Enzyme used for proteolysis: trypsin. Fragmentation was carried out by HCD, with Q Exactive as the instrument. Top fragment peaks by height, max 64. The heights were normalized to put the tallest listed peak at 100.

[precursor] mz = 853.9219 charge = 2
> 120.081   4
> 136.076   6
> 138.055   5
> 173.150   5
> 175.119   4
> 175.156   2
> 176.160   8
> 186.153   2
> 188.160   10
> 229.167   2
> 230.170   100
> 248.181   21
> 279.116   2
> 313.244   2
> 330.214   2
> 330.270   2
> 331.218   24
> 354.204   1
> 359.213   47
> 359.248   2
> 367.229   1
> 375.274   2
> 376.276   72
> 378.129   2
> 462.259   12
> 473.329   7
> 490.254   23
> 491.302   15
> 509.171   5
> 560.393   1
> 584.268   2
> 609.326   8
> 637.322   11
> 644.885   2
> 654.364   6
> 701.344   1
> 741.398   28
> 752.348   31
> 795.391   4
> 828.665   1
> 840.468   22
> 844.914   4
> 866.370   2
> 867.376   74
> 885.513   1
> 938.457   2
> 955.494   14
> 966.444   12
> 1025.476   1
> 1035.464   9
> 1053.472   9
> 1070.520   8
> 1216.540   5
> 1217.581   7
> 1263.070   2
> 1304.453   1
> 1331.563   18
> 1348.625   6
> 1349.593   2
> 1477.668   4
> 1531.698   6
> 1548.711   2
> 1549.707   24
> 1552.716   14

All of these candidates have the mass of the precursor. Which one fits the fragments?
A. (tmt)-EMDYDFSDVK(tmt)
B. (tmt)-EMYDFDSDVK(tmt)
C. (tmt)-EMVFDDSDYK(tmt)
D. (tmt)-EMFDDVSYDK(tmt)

D, sequence (tmt)-EMFDDVSYDK(tmt).

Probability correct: 99%
Assigned peaks:
- 376.28: y1
- 491.30: y2
- 654.36: y3
- 741.40: y4
- 840.47: y5
- 955.49: y6
- 1070.52: y7
- 1217.58: y8
- 1348.63: y9
- 359.21: b1
- 490.25: b2
- 637.32: b3
- 752.35: b4
- 867.38: b5
- 966.44: b6
- 1053.47: b7
- 1216.54: b8
- 1331.56: b9
- 359.25: y1-NH3
- 1035.46: b7-H2O
- 331.22: a1
- 462.26: a2
- 609.33: a3
- 1025.48: a7
- 844.91: prec-H2O²⁺
- 279.12: internal MF
- 378.13: internal FDD
- 509.17: internal MFDD
- 120.08: imm F
- 136.08: imm Y
- 230.17: whole tag